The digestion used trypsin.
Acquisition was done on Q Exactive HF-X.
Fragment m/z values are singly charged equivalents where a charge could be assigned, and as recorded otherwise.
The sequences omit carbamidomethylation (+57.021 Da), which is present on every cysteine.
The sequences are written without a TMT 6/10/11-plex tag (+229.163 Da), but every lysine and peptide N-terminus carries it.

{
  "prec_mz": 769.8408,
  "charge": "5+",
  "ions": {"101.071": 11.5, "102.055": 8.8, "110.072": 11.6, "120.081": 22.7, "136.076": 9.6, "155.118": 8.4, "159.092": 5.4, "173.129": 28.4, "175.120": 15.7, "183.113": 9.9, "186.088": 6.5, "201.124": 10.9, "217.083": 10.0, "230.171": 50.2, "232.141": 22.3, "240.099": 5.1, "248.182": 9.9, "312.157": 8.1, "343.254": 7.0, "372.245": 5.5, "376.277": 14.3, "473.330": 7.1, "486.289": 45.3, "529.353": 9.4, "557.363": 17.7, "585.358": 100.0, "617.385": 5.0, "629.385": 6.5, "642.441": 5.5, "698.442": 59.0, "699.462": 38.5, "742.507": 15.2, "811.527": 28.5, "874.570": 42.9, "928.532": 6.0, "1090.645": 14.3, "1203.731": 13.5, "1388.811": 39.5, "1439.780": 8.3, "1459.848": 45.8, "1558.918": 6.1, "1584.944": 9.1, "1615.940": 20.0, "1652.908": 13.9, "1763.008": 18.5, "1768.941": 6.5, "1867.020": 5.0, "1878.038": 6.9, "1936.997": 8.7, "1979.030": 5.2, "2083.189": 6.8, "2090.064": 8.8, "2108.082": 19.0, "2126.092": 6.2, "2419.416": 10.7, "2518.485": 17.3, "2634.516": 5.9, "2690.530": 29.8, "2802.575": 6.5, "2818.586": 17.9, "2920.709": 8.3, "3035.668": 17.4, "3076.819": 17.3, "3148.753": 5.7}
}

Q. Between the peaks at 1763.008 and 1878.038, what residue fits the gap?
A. The gap amounts to 115.030; the matching residue is aspartate (D) at residue mass 115.027.

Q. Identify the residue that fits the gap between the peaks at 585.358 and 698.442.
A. The observed gap, 113.084, agrees with the residue mass of leucine or isoleucine (L/I), 113.084.

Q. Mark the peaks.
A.
imm. Q 101.071
imm. E 102.055
imm. F 120.081
int. LS-CO 173.129
y1+ 175.120
int. LS-H2O 183.113
int. AN 186.088
int. LS 201.124
int. SE 217.083
cleaved tag 230.171
b2+ 372.245
b3+ 486.289
a4+ 557.363
b4+ 585.358
int. GDVK 629.385
b5+ 698.442
b6+ 811.527
y5+ 874.570
y7+ 1090.645
y8+ 1203.731
y10+ 1388.811
y11+ 1459.848
y12+ 1558.918
y13+ 1615.940
y14+ 1763.008
y15+ 1878.038
b16+ 2083.189
y18+ 2419.416
y19+ 2518.485
y21+ 2690.530
y22+ 2818.586

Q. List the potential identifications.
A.
  AANVLLSEQGDVKLADFGVAGQLTDTQIKR | 0.99